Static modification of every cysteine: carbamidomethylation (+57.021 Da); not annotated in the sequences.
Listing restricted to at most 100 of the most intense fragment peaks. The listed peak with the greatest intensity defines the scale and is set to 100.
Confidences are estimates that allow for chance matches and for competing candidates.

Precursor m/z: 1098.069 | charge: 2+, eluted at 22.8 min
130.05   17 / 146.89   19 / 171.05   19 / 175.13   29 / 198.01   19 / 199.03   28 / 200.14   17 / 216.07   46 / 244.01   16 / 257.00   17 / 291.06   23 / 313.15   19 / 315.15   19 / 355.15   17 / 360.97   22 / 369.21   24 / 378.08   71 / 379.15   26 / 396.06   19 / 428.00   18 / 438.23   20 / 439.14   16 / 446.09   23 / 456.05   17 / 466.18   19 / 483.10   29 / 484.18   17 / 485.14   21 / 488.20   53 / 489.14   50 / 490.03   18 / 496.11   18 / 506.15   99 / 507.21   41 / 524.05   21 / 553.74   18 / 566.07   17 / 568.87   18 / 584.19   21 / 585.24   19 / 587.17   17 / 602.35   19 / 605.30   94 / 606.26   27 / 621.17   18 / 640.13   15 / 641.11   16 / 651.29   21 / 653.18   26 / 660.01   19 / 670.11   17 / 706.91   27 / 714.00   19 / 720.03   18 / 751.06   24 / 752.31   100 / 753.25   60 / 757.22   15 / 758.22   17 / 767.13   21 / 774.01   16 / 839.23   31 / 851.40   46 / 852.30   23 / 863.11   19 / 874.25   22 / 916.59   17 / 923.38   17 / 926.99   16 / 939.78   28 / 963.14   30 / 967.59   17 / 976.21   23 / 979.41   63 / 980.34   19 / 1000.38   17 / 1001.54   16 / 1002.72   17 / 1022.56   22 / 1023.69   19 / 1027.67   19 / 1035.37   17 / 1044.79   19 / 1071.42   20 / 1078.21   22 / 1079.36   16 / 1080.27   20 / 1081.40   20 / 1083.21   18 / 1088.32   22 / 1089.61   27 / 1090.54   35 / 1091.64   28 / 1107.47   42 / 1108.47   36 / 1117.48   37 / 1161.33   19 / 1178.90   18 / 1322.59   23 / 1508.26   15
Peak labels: 146.89 = y1; 291.06 = y3; 378.08 = y4; 506.15 = y5; 605.30 = y6; 752.31 = y7; 851.40 = y8; 979.41 = y9; 1107.47 = y10; 199.03 = b2; 313.15 = b3; 874.25 = b9; 216.07 = y2-H2O; 488.20 = y5-H2O; 587.17 = y6-H2O; 396.06 = b4-H2O; 483.10 = b5-H2O; 584.19 = b6-H2O; 1071.42 = b11-NH3; 171.05 = a2; 379.15 = y4 isotope; 507.21 = y5 isotope; 606.26 = y6 isotope; 753.25 = y7 isotope; 852.30 = y8 isotope; 980.34 = y9 isotope; 1108.47 = y10 isotope
ID: VVNTSTSGQTLQQVFVQSGSK
Est. probability: 0.99
Lower-ranked matches: -
Mods: none
Cleavages seen: 12 of 20
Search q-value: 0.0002
Protein: Nucleosome-remodeling factor subunit NURF301 (E(bx), Q9W0T1)
Species: Drosophila melanogaster
Precursor neutral mass: 2194.123 Da
Residues whose order the peaks leave open: T4-Q9, T10-L11, G19-S20

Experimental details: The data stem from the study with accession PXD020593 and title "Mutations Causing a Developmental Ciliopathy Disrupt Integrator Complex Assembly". Species listed for the study: Drosophila melanogaster and Homo sapiens. The digesting enzyme was trypsin. What were the spectra measured on? Orbitrap Fusion. Fragment tolerance: 0.5 m/z.